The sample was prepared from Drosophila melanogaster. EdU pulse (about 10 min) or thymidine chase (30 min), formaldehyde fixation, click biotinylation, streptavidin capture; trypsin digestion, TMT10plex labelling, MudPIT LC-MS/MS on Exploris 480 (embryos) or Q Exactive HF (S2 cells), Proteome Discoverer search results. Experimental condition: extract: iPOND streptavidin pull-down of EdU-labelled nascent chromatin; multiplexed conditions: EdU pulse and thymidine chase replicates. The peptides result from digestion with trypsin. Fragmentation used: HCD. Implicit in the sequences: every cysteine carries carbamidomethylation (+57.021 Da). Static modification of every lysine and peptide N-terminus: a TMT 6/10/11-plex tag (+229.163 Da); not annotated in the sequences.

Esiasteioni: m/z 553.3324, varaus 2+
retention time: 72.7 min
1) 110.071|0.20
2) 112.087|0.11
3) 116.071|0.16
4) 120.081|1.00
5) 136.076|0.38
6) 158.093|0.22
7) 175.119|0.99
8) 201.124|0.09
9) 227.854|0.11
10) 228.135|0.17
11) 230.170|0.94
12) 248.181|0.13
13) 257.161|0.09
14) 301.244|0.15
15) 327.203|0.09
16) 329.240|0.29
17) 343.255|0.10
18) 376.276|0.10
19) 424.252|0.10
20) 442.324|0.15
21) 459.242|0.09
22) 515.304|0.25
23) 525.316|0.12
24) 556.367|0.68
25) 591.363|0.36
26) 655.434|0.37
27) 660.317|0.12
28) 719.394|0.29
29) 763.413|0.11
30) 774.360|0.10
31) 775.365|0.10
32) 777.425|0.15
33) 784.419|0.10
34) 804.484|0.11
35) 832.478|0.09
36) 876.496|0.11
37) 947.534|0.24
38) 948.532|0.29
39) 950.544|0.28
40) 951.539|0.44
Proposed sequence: VLNVFER
Match confidence: 80%
Alternative assignments: IGDFGLVR - 10%
Another sequence also explains some of the peaks.
Assignments for the first candidate:
| m/z | ion |
|---|---|
| 175.119 | y1 |
| 777.425 | y6 |
| 329.240 | b1 |
| 442.324 | b2 |
| 556.367 | b3 |
| 655.434 | b4 |
| 158.093 | y1-NH3 |
| 301.244 | a1 |
| 228.135 | internal-LN |
| 327.203 | internal-LNV |
| 112.087 | immonium R-NH3 |
| 120.081 | immonium F |
| 230.170 | whole tag |